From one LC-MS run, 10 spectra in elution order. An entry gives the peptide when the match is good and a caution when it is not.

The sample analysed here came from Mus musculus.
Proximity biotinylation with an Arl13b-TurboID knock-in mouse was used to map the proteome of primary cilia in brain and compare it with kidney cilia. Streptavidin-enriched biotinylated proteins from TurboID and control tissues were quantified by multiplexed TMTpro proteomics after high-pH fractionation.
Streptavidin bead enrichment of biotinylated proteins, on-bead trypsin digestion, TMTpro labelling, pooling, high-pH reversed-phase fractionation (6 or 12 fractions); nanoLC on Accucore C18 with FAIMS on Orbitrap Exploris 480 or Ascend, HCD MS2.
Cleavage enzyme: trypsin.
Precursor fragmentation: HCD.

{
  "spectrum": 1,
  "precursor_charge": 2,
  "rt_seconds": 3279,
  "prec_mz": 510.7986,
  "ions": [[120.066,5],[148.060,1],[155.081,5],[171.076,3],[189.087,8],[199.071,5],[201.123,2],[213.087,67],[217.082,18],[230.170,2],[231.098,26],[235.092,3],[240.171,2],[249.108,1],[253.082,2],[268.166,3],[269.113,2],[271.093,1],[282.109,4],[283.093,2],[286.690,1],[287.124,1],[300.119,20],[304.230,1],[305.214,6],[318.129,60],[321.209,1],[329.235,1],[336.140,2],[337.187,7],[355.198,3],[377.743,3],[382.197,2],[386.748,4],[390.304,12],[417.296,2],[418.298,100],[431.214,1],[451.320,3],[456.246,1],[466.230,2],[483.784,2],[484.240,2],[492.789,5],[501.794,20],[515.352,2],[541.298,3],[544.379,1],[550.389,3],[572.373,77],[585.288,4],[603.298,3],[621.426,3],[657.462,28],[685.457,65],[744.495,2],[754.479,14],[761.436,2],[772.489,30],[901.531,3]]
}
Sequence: [+304.2071]-LPGISET
Certainty: 99%
Cleavages seen: 6 of 6 | Residues whose order the peaks leave open: none
Assignments:
b1+ 418.298
b3+ 572.373
b4+ 685.457
y3-H2O+ 318.129
b5+ 772.489
a4+ 657.462
y2-H2O+ 231.098
parent-H2O++ 501.794
internal SE 217.082
b5-H2O+ 754.479
a1+ 390.304
internal SE-CO 189.087
tag ion 305.214
y1+ 120.066
internal PG 155.081
internal SE-H2O 199.071
y6-H2O+ 585.288
internal PGIS 355.198
internal PGI 268.166
b6+ 901.531
y6+ 603.298
a5+ 744.495
internal PGISE 484.240
internal IS 201.123
b2+ 515.352
y3+ 336.140
y2+ 249.108
y4-H2O+ 431.214
a3+ 544.379

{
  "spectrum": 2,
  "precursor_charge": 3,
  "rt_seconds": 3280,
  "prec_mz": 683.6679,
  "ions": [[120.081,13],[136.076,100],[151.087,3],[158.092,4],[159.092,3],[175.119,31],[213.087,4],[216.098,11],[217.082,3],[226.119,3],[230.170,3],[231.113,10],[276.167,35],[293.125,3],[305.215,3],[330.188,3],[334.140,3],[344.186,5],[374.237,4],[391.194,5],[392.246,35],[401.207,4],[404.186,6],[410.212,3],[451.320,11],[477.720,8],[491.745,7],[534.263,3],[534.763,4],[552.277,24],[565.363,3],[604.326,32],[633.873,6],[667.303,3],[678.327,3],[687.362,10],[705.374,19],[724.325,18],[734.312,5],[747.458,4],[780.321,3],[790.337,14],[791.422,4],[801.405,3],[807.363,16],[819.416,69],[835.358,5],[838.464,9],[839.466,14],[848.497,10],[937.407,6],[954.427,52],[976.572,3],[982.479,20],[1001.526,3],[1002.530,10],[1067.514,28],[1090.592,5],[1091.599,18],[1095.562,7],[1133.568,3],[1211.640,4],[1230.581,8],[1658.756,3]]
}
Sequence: [+304.2071]-SPDTNYLVMGDYVDR
Certainty: 75%
Assignments:
immonium Y 136.076
b5+ 819.416
y8+ 954.427
b1+ 392.246
b3+ 604.326
y1+ 175.119
y9+ 1067.514
y4+ 552.277
b6+ 982.479
b4+ 705.374
y6+ 724.325
internal TN 216.098
b4-H2O+ 687.362
y10+ 1230.581
y8++ 477.720
b7+ 1095.562
y8-NH3+ 937.407
internal NYL 391.194
internal PD 213.087
y9++ iso1 534.763
a5+ 791.422
y1-NH3+ 158.092
tag ion 305.215
b5-H2O+ 801.405
y9++ 534.263
internal DT 217.082
y5+ 667.303

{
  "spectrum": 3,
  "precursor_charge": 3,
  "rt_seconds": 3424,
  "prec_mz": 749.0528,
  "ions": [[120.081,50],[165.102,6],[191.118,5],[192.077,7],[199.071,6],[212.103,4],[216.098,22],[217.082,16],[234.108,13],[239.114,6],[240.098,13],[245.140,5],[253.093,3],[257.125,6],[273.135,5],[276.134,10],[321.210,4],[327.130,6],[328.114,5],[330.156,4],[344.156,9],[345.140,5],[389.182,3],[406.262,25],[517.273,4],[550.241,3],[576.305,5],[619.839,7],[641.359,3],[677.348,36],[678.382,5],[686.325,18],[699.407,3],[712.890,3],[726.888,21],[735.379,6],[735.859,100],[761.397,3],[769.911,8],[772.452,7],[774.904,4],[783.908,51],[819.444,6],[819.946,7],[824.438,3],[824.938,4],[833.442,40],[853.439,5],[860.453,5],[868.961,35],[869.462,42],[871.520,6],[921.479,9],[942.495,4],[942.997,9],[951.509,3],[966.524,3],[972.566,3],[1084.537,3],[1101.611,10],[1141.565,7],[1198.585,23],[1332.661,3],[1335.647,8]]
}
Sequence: [+304.2071]-TPPTAVTEHDVNVAFQQS
Certainty: 99%
Cleavages seen: 13 of 17 | Residues whose order the peaks leave open: P2-A5, Q17-S18
Assignments:
b12++ 783.908
immonium F 120.081
b14++ iso1 869.462
b13++ 833.442
b10++ 677.348
b14++ 868.961
b1+ 406.262
y2-H2O+ 216.098
b11++ 726.888
y2-NH3+ 217.082
y2+ 234.108
internal FQ 276.134
b8+ 1101.611
y3-H2O+ 344.156
b5+ 772.452
b9++ 619.839
internal QQ 257.125
b6+ 871.520
y3-NH3+ 345.140
b14-NH3++ 860.453
b13-H2O++ iso1 824.938
b12-H2O++ 774.904
b15++ 942.495
internal HD 253.093
b13-H2O++ 824.438
b7+ 972.566

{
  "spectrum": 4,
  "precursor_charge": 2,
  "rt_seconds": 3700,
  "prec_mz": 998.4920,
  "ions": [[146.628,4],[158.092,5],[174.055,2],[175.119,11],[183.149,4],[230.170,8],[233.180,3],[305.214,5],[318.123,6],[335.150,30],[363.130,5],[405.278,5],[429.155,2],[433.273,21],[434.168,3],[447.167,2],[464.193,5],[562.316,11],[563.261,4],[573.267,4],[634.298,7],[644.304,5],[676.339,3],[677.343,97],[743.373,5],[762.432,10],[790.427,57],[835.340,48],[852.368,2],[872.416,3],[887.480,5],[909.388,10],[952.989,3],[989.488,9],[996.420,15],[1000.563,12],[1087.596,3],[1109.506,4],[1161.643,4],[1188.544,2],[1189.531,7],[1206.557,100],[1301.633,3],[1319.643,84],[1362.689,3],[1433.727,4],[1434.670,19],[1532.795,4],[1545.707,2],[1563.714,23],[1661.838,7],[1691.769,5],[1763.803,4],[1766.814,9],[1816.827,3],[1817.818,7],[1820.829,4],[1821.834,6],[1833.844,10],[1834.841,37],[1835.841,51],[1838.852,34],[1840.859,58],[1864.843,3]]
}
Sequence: [+304.2071]-QEDIPISGW[+31.9898]AVEC[+57.0215]R
Certainty: 90%
Cleavages seen: 13 of 13 | Residues whose order the peaks leave open: none
Assignments:
y10+ 1206.557
b3+ 677.343
y11+ 1319.643
b4+ 790.427
y6-NH3+ 835.340
y2+ 335.150
y13+ 1563.714
b1+ 433.273
y12+ 1434.670
y8+ 996.420
b6+ 1000.563
y1+ 175.119
b2+ 562.316
y7+ 909.388
a4+ 762.432
parent-H2O++ 989.488
y10-NH3+ 1189.531
b12+ 1661.838
y5+ 634.298
y2-NH3+ 318.123
tag ion 305.214
a1+ 405.278
y1-NH3+ 158.092
internal PISGW[+31.9898]A 644.304
b5+ 887.480
internal SGW[+31.9898] 363.130
y3+ 464.193
b10+ 1433.727
b11+ 1532.795
y9+ 1109.506
internal PISGW[+31.9898] 573.267
y4+ 563.261
y11-H2O+ 1301.633
b7+ 1087.596
b9+ 1362.689
internal SGW[+31.9898]A 434.168
y10-H2O+ 1188.544
y13-H2O+ 1545.707
y3-NH3+ 447.167
y6+ 852.368

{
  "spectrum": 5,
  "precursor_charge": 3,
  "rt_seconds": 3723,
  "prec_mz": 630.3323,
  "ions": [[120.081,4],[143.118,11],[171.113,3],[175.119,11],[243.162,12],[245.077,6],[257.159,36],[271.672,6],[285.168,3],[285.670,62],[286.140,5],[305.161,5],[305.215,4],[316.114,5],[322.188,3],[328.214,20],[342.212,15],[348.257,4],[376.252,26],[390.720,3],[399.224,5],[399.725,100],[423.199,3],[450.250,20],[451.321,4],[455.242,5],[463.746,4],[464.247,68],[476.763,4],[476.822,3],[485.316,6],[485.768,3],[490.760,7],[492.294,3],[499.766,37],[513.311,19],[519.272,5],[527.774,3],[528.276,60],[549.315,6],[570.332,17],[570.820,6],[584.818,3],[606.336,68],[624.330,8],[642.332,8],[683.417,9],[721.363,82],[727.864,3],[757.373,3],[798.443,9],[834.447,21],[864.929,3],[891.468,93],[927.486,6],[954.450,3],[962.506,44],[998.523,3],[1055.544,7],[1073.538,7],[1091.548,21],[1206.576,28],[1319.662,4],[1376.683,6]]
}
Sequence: [+304.2071]-AHGLDEAGIDGGGIFR
Certainty: 99%
Cleavages seen: 15 of 15 | Residues whose order the peaks leave open: none
Assignments:
b5++ 399.725
y9+ 891.468
y7+ 721.363
b6++ 464.247
y6+ 606.336
b3++ 285.670
b8++ 528.276
y10+ 962.506
b7++ 499.766
b2++ 257.159
y12+ 1206.576
b1+ 376.252
y8+ 834.447
y11+ 1091.548
b2+ 513.311
b3+ 570.332
b4++ 342.212
y1+ 175.119
internal GL-CO 143.118
b5+ 798.443
b4+ 683.417
b10++ 642.332
parent-H2O+++ 624.330
b7-H2O++ 490.760
y11-H2O+ 1073.538
b8+ 1055.544
y5+ 549.315
internal DE 245.077
y14+ 1376.683
a2+ 485.316
b6+ 927.486
b6-H2O++ 455.242
y2-NH3+ 305.161
internal DEA 316.114
b8-H2O++ 519.272
internal GLD 286.140
immonium F 120.081
y13+ 1319.662
a1+ 348.257
tag ion 305.215
b5-H2O++ 390.720
y2+ 322.188
internal HGLD 423.199
internal GL 171.113
y4+ 492.294
b13++ 727.864
b9++ 584.818
y15++ 757.373
b7+ 998.523

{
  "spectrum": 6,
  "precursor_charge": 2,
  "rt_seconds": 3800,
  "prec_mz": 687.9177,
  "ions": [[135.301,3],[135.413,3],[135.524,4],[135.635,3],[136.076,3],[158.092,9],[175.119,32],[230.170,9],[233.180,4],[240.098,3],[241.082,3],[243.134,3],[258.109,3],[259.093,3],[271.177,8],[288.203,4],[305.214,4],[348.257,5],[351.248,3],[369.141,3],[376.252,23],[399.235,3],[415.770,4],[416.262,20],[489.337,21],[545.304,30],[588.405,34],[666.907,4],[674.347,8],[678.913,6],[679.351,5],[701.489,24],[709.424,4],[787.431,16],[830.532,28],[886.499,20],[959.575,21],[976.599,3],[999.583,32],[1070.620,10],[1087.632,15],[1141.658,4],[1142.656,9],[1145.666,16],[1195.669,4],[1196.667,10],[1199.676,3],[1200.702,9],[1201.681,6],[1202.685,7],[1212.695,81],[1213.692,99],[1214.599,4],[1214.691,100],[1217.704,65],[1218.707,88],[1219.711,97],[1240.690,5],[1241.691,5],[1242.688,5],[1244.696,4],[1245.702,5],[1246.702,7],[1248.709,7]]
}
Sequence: [+304.2071]-ALVIEEQLR
Certainty: 99%
Cleavages seen: 8 of 8 | Residues whose order the peaks leave open: none
Assignments:
b3+ 588.405
y8+ 999.583
y1+ 175.119
y4+ 545.304
b5+ 830.532
b4+ 701.489
b1+ 376.252
b6+ 959.575
b2+ 489.337
y3+ 416.262
y7+ 886.499
y6+ 787.431
b7+ 1087.632
y1-NH3+ 158.092
y5+ 674.347
y2-NH3+ 271.177
parent-H2O++ 678.913
a1+ 348.257
tag ion 305.214
y2+ 288.203
y3-NH3+ 399.235

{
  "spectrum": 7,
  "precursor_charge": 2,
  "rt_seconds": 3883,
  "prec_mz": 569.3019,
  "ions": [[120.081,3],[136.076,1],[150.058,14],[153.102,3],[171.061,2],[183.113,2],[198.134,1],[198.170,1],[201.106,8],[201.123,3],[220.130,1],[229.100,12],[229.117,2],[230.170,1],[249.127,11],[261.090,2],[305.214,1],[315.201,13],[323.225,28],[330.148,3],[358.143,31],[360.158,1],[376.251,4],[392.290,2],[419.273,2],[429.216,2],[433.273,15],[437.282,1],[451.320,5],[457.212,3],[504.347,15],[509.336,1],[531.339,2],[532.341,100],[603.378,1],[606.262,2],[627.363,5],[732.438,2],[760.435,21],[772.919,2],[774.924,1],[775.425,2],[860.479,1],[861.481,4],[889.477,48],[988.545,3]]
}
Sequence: [+304.2071]-AGVPMEVM
Certainty: 99%
Cleavages seen: 6 of 7 | Residues whose order the peaks leave open: P4-M5
Assignments:
b3+ 532.341
b6+ 889.477
internal PME 358.143
b5+ 760.435
b2+ 433.273
a3+ 504.347
y1+ 150.058
internal PM 229.100
y2+ 249.127
internal PM-CO 201.106
a6+ 861.481
b1+ 376.251
internal EV-CO 201.123
internal VPME 457.212
b7+ 988.545
y5+ 606.262
internal ME 261.090
a5+ 732.438
internal EV 229.117
tag ion 305.214
y3-H2O+ 360.158

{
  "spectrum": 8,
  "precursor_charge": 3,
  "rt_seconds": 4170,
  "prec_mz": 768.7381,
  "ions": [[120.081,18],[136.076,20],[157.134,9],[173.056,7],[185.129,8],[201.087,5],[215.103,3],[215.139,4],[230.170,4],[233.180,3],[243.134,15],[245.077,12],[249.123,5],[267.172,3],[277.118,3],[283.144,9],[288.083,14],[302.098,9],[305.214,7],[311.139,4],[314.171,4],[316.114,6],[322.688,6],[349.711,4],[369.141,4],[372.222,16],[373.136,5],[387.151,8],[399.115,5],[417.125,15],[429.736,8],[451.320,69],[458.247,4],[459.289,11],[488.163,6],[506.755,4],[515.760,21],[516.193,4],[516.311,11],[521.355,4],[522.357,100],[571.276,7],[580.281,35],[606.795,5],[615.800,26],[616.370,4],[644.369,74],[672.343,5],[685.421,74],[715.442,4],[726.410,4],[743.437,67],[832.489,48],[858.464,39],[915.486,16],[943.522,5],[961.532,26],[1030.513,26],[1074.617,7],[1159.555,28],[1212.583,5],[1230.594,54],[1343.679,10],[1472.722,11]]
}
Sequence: [+304.2071]-PGGQVDGDEALEFYAK[+304.2071]
Certainty: 99%
Cleavages seen: 14 of 15 | Residues whose order the peaks leave open: P1-G2
Assignments:
y2+ 522.357
y3+ 685.421
b4+ 644.369
y1+ 451.320
b5+ 743.437
b10+ 1230.594
y4+ 832.489
b6+ 858.464
b9+ 1159.555
b8+ 1030.513
y5+ 961.532
immonium Y 136.076
immonium F 120.081
b7+ 915.486
internal LE 243.134
internal DGDE 417.125
internal DGD 288.083
internal DE 245.077
b12+ 1472.722
b3+ 516.311
b2+ 459.289
b11+ 1343.679
internal FY-CO 283.144
internal AL-CO 157.134
internal GDE 302.098
internal AL 185.129
internal VDGD 387.151
internal DG 173.056
tag ion 305.214
y6+ 1074.617
internal DEA 316.114
internal EF-CO 249.123
internal EA 201.087
b10-H2O+ 1212.583
y5-H2O+ 943.522
internal GDEA 373.136
internal EAL 314.171
a5+ 715.442
internal LE-CO 215.139
b5-NH3+ 726.410
a4+ 616.370
internal FY 311.139
internal VD 215.103
internal EF 277.118

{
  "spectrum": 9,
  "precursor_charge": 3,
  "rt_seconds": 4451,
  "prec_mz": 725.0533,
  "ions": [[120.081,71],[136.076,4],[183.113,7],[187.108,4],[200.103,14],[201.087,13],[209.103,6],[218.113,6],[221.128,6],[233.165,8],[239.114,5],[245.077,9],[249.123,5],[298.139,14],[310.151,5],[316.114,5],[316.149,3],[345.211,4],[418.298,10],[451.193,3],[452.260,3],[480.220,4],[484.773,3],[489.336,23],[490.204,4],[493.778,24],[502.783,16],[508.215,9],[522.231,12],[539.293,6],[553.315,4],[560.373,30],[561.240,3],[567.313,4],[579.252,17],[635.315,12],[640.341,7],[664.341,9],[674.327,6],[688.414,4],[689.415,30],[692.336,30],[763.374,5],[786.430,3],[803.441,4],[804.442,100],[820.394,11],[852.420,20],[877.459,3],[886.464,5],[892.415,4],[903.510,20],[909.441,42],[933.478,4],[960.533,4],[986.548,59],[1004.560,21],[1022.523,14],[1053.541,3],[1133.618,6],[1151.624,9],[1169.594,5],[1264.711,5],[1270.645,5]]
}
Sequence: [+304.2071]-LAAEDVTFIGPDTHAIQA
Certainty: 99%
Cleavages seen: 14 of 17 | Residues whose order the peaks leave open: P11-D12, A15-I16, Q17-A18
Assignments:
b5+ 804.442
immonium F 120.081
b7-H2O+ 986.548
y9+ 909.441
b4+ 689.415
b3+ 560.373
b2+ 489.336
b7+ 1004.560
b6+ 903.510
y8+ 852.420
y10+ 1022.523
internal DVT-H2O 298.139
y2-H2O+ 200.103
y2-NH3+ 201.087
internal PDTHA 522.231
internal PDTHAI 635.315
b1+ 418.298
b8+ 1151.624
internal ED 245.077
y6+ 640.341
y2+ 218.113
b8-H2O+ 1133.618
internal HA 209.103
y5+ 539.293
internal TF-CO 221.128
y11+ 1169.594
internal TF 249.123
internal AED 316.114
b9+ 1264.711
internal TH 239.114
b14++ 886.464
y12+ 1270.645
internal THA 310.151
y9-NH3+ 892.415
internal PDTH 451.193
b5-H2O+ 786.430
b14-H2O++ 877.459
internal DVT 316.149

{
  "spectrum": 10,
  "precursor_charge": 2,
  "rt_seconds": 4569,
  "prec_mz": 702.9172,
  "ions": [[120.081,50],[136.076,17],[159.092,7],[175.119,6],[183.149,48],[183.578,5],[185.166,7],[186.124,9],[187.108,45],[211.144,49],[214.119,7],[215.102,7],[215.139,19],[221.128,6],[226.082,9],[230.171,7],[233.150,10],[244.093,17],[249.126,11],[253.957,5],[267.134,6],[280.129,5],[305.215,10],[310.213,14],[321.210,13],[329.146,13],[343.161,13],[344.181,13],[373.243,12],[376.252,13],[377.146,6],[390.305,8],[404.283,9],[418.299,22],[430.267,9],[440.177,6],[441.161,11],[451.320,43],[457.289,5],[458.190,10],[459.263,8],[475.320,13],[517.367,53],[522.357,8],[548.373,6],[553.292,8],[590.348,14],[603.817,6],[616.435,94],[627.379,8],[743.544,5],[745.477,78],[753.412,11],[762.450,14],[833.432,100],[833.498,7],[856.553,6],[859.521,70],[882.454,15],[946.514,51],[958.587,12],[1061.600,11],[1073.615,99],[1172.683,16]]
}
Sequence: [+304.2071]-LVVENVDVLT
Certainty: 99%
Cleavages seen: 8 of 9 | Residues whose order the peaks leave open: L9-T10
Assignments:
b7+ 1073.615
b3+ 616.435
b4+ 745.477
b5+ 859.521
b2+ 517.367
b1+ 418.299
y2-H2O+ 215.139
b8+ 1172.683
internal VEN 343.161
internal NVD 329.146
b6+ 958.587
internal ENVD 458.190
y2+ 233.150
tag ion 305.215
a1+ 390.305